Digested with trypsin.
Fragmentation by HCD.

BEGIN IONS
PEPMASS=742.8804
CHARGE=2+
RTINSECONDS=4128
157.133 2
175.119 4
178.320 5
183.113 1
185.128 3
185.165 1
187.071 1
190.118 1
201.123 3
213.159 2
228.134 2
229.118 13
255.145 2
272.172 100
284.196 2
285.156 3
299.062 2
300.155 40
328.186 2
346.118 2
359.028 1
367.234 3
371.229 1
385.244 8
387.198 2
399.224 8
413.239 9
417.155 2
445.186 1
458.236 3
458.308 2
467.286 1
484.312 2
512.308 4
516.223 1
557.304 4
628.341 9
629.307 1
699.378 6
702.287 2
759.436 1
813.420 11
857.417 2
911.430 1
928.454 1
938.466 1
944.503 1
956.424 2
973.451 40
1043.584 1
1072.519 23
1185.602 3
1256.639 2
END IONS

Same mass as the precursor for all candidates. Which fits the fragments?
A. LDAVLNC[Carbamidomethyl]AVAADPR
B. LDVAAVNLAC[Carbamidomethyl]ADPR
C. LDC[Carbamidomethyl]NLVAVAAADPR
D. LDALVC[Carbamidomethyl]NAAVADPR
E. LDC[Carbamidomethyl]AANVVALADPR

LDALVC[Carbamidomethyl]NAAVADPR (D). Matched b and y fragment ions: 14 for A, 8 for B, 7 for C, 18 for D and 6 for E.

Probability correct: 99%
Peak labels:
int AL-CO: 157.133
y1: 175.119
int AL: 185.128
int LV-CO: 185.165
int DA: 187.071
a2: 201.123
int LV: 213.159
b2: 229.118
y2-NH3: 255.145
y2: 272.172
int ALV: 284.196
b3: 300.155
int C[Carbamidomethyl]NA: 346.118
a4: 385.244
y3: 387.198
int DALV: 399.224
b4: 413.239
int C[Carbamidomethyl]NAA: 417.155
int VC[Carbamidomethyl]NA: 445.186
y4: 458.236
a5: 484.312
b5: 512.308
y5: 557.304
y6: 628.341
y7: 699.378
y8: 813.420
b8: 857.417
b9-NH3: 911.430
b9: 928.454
y9-NH3: 956.424
y9: 973.451
y10: 1072.519
y11: 1185.602
y12: 1256.639